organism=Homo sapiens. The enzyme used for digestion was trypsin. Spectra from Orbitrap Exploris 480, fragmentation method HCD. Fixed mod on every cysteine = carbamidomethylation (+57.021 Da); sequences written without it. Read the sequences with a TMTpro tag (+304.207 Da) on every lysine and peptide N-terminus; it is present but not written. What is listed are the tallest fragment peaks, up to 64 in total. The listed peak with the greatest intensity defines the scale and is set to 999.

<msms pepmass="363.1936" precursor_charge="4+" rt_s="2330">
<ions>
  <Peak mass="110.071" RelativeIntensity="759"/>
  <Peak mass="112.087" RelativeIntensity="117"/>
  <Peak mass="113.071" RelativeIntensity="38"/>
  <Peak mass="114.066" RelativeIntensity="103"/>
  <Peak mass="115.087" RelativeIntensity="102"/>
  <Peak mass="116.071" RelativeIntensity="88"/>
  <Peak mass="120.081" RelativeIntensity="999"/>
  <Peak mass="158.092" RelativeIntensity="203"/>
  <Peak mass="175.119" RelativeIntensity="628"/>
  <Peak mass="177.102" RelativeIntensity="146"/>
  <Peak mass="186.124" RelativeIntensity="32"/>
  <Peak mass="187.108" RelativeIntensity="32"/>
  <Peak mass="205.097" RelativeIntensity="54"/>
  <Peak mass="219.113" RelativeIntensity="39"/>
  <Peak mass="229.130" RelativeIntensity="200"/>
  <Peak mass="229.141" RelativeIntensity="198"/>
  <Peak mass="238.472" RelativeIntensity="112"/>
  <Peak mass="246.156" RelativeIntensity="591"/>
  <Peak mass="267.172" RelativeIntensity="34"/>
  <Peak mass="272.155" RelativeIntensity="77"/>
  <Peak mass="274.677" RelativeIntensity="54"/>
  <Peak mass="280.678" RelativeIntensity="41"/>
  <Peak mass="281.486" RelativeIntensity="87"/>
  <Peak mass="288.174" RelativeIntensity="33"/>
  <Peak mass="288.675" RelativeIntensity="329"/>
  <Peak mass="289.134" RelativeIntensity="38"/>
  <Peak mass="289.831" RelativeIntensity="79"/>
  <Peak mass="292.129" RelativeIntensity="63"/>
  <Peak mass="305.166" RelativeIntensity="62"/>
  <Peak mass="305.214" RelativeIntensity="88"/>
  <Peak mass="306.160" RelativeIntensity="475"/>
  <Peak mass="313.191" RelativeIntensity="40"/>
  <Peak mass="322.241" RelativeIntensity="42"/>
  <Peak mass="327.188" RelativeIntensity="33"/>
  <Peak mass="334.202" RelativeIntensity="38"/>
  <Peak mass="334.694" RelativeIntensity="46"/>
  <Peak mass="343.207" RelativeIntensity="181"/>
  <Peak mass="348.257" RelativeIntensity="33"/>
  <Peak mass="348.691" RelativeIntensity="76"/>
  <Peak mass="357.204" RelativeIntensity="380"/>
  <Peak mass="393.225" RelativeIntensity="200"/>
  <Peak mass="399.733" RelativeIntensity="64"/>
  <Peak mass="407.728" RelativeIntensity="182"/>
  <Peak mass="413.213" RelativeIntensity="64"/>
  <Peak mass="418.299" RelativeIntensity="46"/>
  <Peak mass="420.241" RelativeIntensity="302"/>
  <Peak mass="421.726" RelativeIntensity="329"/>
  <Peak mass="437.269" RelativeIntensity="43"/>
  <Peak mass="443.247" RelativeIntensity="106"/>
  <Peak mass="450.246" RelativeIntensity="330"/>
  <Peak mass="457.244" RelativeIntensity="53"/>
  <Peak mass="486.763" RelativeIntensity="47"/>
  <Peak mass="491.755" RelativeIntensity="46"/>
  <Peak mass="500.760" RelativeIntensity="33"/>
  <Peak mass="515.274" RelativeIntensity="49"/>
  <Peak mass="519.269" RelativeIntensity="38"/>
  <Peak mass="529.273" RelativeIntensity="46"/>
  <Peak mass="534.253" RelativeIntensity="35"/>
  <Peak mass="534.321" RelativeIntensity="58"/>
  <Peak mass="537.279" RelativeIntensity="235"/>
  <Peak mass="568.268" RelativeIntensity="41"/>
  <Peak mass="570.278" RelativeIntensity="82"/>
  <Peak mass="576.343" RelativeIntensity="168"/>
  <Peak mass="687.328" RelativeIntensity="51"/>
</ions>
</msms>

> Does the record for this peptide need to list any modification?
No.

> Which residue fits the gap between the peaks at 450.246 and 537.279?
A residue mass of 87.032, that of serine (S), matches the observed gap of 87.033.

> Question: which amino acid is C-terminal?
Arginine, symbol R.

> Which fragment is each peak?
175.119 is y1; 246.156 is y2; 393.225 is y3; 450.246 is y4; 537.279 is y5; 420.241 is b1; 576.343 is b2; 288.675 is b2++; 357.204 is b3++; 238.472 is b3+++; 421.726 is b4++; 281.486 is b4+++; 457.244 is b5++; 305.166 is b5+++; 500.760 is b6++; 529.273 is b7++; 158.092 is y1-NH3; 229.130 is y2-NH3; 519.269 is y5-H2O; 348.691 is b3-NH3++; 413.213 is b4-NH3++; 491.755 is b6-H2O++; 177.102 is int. GF-CO; 205.097 is int. GF; 219.113 is int. FA; 292.129 is int. SGF; 110.071 is imm. H; 112.087 is imm. R-NH3; 120.081 is imm. F; 305.214 is whole tag

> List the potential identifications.
  DRHEASGFAR, confident